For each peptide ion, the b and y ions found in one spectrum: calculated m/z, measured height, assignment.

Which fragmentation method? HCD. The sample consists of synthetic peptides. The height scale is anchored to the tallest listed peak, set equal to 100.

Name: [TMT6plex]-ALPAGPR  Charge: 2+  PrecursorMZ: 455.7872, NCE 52
{175.119, 33.0%} "y1"
{272.172, 8.0%} "y2"
{301.207, 100.0%} "b1"
{329.193, 6.0%} "y3"
{400.230, 4.0%} "y4"
{414.291, 82.0%} "b2"
{497.283, 13.0%} "y5"
{511.344, 5.0%} "b3"
{582.381, 9.0%} "b4"
{610.367, 3.0%} "y6"
{639.403, 3.0%} "b5"

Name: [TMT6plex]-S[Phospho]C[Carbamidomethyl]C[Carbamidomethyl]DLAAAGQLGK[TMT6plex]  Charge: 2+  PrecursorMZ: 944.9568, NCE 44
{376.276, 62.0%} "y1"
{397.169, 14.0%} "b1"
{433.297, 100.0%} "y2"
{546.381, 44.0%} "y3"
{674.440, 11.0%} "y4"
{731.461, 27.0%} "y5"
{802.498, 17.0%} "y6"
{832.257, 16.0%} "b4"
{873.536, 11.0%} "y7"
{944.573, 10.0%} "y8"
{1016.378, 3.0%} "b6"
{1057.657, 5.0%} "y9"

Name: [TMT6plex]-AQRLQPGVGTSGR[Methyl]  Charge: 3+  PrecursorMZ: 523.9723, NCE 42
{189.135, 35.0%} "y1"
{246.156, 6.0%} "y2"
{293.187, 32.0%} "b3^2"
{301.207, 25.0%} "b1"
{333.188, 9.0%} "y3"
{349.729, 5.0%} "b4^2"
{372.704, 12.0%} "y8^2"
{413.758, 23.0%} "b5^2"
{429.266, 23.0%} "b2"
{434.236, 9.0%} "y4"
{462.285, 1.0%} "b6^2"
{490.796, 23.0%} "b7^2"
{491.257, 59.0%} "y5"
{493.275, 2.0%} "y10^2"
{540.330, 25.0%} "b8^2"
{568.841, 20.0%} "b9^2"
{571.325, 3.0%} "y11^2"
{585.367, 3.0%} "b3"
{590.326, 17.0%} "y6"
{619.364, 14.0%} "b10^2"
{635.355, 6.0%} "y12^2"
{647.347, 36.0%} "y7"
{662.880, 9.0%} "b11^2"
{691.391, 11.0%} "b12^2"
{698.451, 4.0%} "b4"
{744.400, 100.0%} "y8"
{826.510, 6.0%} "b5"
{872.458, 9.0%} "y9"
{980.584, 2.0%} "b7"
{985.543, 11.0%} "y10"

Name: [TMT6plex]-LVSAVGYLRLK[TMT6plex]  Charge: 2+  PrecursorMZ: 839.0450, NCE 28
{343.254, 100.0%} "b1"
{376.276, 73.0%} "y1"
{442.323, 27.0%} "b2"
{489.360, 11.0%} "y2"
{529.355, 29.0%} "b3"
{594.869, 14.0%} "b9^2"
{600.392, 24.0%} "b4"
{699.460, 13.0%} "b5"
{756.482, 7.0%} "b6"
{978.630, 19.0%} "y6"
{1077.698, 14.0%} "y7"
{1148.735, 12.0%} "y8"
{1235.767, 57.0%} "y9"
{1334.836, 51.0%} "y10"

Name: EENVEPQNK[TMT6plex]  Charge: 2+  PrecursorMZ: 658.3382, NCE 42
{259.092, 26.0%} "b2"
{358.219, 4.0%} "y4^2"
{373.135, 26.0%} "b3"
{376.276, 28.0%} "y1"
{472.204, 4.0%} "b4"
{490.319, 31.0%} "y2"
{618.377, 13.0%} "y3"
{715.430, 100.0%} "y4"
{844.473, 10.0%} "y5"

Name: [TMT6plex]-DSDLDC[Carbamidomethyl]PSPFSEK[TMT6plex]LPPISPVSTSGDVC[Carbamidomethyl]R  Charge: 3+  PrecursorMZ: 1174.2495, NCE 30
{175.119, 5.3%} "y1"
{345.197, 10.5%} "b1"
{434.218, 26.3%} "y3"
{547.256, 31.6%} "b3"
{660.340, 5.3%} "b4"
{736.364, 36.8%} "y14^2"
{775.367, 63.1%} "b5"
{881.378, 5.3%} "y8"
{935.398, 15.8%} "b6"
{968.972, 42.1%} "b13^2"
{971.535, 10.5%} "y16^2"
{1025.514, 100.0%} "b14^2"
{1077.499, 15.8%} "y10"
{1119.483, 10.5%} "b8"
{1164.531, 21.1%} "y11"
{1179.109, 10.5%} "b17^2"
{1201.633, 5.3%} "y20^2"
{1222.625, 5.3%} "b18^2"
{1293.675, 5.3%} "y22^2"
{1373.691, 10.5%} "y23^2"
{1374.668, 52.6%} "y13"
{1471.721, 63.1%} "y14"
{1545.260, 10.5%} "y26^2"

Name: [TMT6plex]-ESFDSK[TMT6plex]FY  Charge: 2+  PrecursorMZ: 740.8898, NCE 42
{182.081, 1.0%} "y1"
{329.150, 2.0%} "y2"
{359.213, 53.0%} "b1"
{446.245, 39.0%} "b2"
{576.819, 9.0%} "b6^2"
{593.313, 14.0%} "b3"
{650.353, 3.0%} "b7^2"
{686.407, 11.0%} "y3"
{708.340, 100.0%} "b4"
{773.440, 40.0%} "y4"
{795.372, 21.0%} "b5"
{888.466, 9.0%} "y5"
{1122.567, 11.0%} "y7"

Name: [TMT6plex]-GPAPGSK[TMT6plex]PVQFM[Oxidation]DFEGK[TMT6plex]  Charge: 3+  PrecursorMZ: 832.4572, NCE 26
{287.192, 35.7%} "b1"
{376.276, 14.3%} "y1"
{433.297, 50.0%} "y2"
{455.282, 35.7%} "b3"
{527.326, 78.6%} "b7^2"
{562.340, 21.4%} "y3"
{625.387, 57.1%} "b9^2"
{689.416, 64.3%} "b10^2"
{709.408, 85.7%} "y4"
{721.863, 14.3%} "y10^2"
{762.951, 42.8%} "b11^2"
{824.435, 21.4%} "y5"
{836.468, 21.4%} "b12^2"
{893.982, 100.0%} "b13^2"
{967.516, 14.3%} "b14^2"
{971.471, 14.3%} "y6"
{1021.045, 42.8%} "y14^2"
{1032.037, 35.7%} "b15^2"
{1053.646, 14.3%} "b7"
{1105.090, 35.7%} "y16^2"
{1118.539, 14.3%} "y7"
{1246.598, 7.1%} "y8"
{1442.719, 14.3%} "y10"

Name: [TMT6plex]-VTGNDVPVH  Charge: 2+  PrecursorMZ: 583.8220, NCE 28
{156.077, 100.0%} "y1"
{255.145, 2.0%} "y2"
{329.239, 4.1%} "b1"
{352.198, 44.9%} "y3"
{430.286, 2.0%} "b2"
{451.266, 12.2%} "y4"
{601.351, 2.0%} "b4"
{716.378, 83.7%} "b5"
{815.446, 85.7%} "b6"
{1011.567, 49.0%} "b8"

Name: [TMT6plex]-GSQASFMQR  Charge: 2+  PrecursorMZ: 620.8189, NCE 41
{175.119, 98.0%} "y1"
{287.192, 15.0%} "b1"
{303.178, 12.0%} "y2"
{374.224, 19.0%} "b2"
{434.218, 10.0%} "y3"
{502.282, 48.0%} "b3"
{573.319, 51.0%} "b4"
{581.286, 9.0%} "y4"
{660.351, 100.0%} "b5"
{668.318, 13.0%} "y5"
{739.356, 14.0%} "y6"
{807.420, 57.0%} "b6"
{867.414, 9.0%} "y7"
{938.460, 16.0%} "b7"
{954.446, 10.0%} "y8"

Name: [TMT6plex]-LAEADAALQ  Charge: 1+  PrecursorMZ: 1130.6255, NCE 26
{343.254, 8.0%} "b1"
{414.291, 9.0%} "b2"
{543.334, 19.0%} "b3"
{614.371, 14.0%} "b4"
{729.398, 64.0%} "b5"
{788.378, 1.0%} "y8"
{800.435, 45.0%} "b6"
{871.472, 100.0%} "b7"
{984.556, 99.0%} "b8"

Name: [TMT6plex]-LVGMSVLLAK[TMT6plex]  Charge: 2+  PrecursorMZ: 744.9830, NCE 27
{343.254, 99.0%} "b1"
{376.276, 81.0%} "y1"
{442.323, 100.0%} "b2"
{447.313, 83.0%} "y2"
{499.344, 29.0%} "b3"
{560.397, 62.0%} "y3"
{630.385, 52.0%} "b4"
{673.481, 58.0%} "y4"
{717.417, 37.0%} "b5"
{772.549, 23.0%} "y5"
{816.485, 58.0%} "b6"
{859.581, 48.0%} "y6"
{929.569, 58.0%} "b7"
{990.622, 18.0%} "y7"
{1042.653, 60.0%} "b8"
{1047.643, 92.0%} "y8"
{1113.690, 53.0%} "b9"
{1146.712, 100.0%} "y9"